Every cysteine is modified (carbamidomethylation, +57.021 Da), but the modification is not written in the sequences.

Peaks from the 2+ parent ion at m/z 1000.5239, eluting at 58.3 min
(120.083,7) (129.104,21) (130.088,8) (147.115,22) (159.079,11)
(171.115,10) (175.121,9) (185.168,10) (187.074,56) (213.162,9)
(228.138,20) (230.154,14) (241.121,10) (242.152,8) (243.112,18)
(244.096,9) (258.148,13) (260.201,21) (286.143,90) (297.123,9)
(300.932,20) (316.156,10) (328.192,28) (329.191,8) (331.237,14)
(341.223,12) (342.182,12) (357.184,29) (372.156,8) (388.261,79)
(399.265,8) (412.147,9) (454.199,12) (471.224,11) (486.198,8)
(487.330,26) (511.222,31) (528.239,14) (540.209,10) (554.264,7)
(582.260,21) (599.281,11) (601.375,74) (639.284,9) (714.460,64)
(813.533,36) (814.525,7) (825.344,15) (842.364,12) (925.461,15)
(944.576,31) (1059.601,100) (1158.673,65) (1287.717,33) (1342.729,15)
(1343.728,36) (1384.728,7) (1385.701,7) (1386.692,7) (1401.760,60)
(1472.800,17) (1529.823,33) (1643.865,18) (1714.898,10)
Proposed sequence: DAVANGANEVDMVINVGALK (0.99)
Modified residues: none | Elemental formula: C84H142N24O30S | Monoisotopic mass: 1999.0044 Da | Mass error: +14.4 ppm | Bonds covered: 18 of 19 | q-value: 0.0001 | Protein match: Deoxyribose-phosphate aldolase (deoC, A0A1D2K9D2) | Observed mass: 1999.033 Da | Residues the ladder does not order: D1-A2
Matched peaks:
- y1-H2O, 129.104
- y1-NH3, 130.088
- y1, 147.115
- a2, 159.079
- internal AV, 171.115
- internal VI-CO, 185.168
- b2, 187.074
- internal VI, 213.162
- internal IN, 228.138
- internal AVA, 242.152
- internal ANG, 243.112
- internal NE, 244.096
- a3, 258.148
- y2, 260.201
- b3, 286.143
- y3, 331.237
- internal VGAL, 341.223
- internal VANG, 342.182
- b4, 357.184
- internal GANE, 372.156
- y4, 388.261
- b5-NH3, 454.199
- b5, 471.224
- y5, 487.330
- b6-NH3, 511.222
- b7-NH3, 582.260
- b7, 599.281
- y6, 601.375
- y7, 714.460
- y8, 813.533
- b9-NH3, 825.344
- y9, 944.576
- y10, 1059.601
- y11, 1158.673
- y12, 1287.717
- y13-NH3, 1384.728
- y13, 1401.760
- y14, 1472.800
- y15, 1529.823
- y16, 1643.865
- y17, 1714.898

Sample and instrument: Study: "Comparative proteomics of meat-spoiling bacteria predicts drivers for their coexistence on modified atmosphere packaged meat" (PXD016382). The sample: material: bacterial cells; medium: meat simulation medium; time: exponential growth phase. Cleaved with trypsin. Measured on Q Exactive HF-X (HCD).